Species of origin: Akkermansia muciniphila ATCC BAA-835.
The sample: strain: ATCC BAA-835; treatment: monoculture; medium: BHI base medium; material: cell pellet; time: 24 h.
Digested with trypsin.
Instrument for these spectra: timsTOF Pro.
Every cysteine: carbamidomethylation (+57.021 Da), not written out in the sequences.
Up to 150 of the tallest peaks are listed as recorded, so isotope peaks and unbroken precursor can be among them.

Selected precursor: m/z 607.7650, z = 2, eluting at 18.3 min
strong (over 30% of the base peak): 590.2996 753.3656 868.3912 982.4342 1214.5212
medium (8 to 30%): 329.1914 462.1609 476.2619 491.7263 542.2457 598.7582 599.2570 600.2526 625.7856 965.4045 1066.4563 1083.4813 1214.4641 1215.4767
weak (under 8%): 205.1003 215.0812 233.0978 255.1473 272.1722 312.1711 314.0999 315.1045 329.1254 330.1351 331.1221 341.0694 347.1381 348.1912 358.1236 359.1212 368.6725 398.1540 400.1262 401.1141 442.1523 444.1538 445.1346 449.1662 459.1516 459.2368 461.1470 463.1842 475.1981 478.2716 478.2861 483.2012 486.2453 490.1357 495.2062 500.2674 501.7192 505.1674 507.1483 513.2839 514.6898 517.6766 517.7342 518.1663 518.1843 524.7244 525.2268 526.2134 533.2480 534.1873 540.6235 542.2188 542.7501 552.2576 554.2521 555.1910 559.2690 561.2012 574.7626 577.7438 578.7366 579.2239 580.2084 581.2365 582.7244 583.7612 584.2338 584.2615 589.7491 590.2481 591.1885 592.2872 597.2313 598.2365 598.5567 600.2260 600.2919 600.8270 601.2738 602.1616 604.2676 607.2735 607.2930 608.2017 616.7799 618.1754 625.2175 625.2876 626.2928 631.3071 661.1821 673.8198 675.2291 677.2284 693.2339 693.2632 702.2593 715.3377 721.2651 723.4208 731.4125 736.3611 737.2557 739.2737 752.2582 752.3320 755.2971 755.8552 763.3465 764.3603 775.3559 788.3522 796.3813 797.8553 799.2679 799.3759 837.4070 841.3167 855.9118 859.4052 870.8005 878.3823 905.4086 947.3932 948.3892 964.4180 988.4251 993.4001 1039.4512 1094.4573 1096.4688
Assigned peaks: 272.1722: y2+ +PR; 329.1914: y3+ +G; 476.2619: y4+ +F; 590.2996: y5+ +N; 753.3656: y6+ +Y; 868.3912: y7+ +D; 982.4342: y8+ +N; 491.7263: y8++; 1083.4813: y9+ +T; 542.2457: y9++; 233.0978: b2+ +MT; 347.1381: b3+ +N; 462.1609: b4+ +D; 625.2175: b5+ +Y; 739.2737: b6+ +N; 255.1473: y2-NH3+; 312.1711: y3-NH3+; 459.2368: y4-NH3+; 368.6725: y6-NH3++; 964.4180: y8-H2O+; 965.4045: y8-NH3+; 483.2012: y8-NH3++; 1066.4563: y9-NH3+; 533.2480: y9-H2O++; 215.0812: b2-H2O+; 329.1254: b3-H2O+; 444.1538: b4-H2O+; 445.1346: b4-NH3+; 721.2651: b6-H2O+; 205.1003: a2+; 597.2313: a5+; 598.7582: precursor-H2O++; 599.2570: precursor-NH3++; 1214.5212: precursor+; 331.1221: int. TND; 542.7501: y9++ isotope
Sequence: MTNDYNFGPR
Confidence in the match: confident, 99%
Lower-ranked matches: none close
Modified residues: none | Formula: C52H75N15O17S | Theoretical neutral mass: 1213.5186 Da | Mass error: -2.6 ppm | Intensity explained: 64% | Backbone bonds with an ion: 8 of 9 | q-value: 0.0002 | Taxon: Akkermansia muciniphila | Measured neutral mass: 1213.515 Da | Cleavage: one end was not made by the enzyme | Order not fixed by the main ion series: P9-R10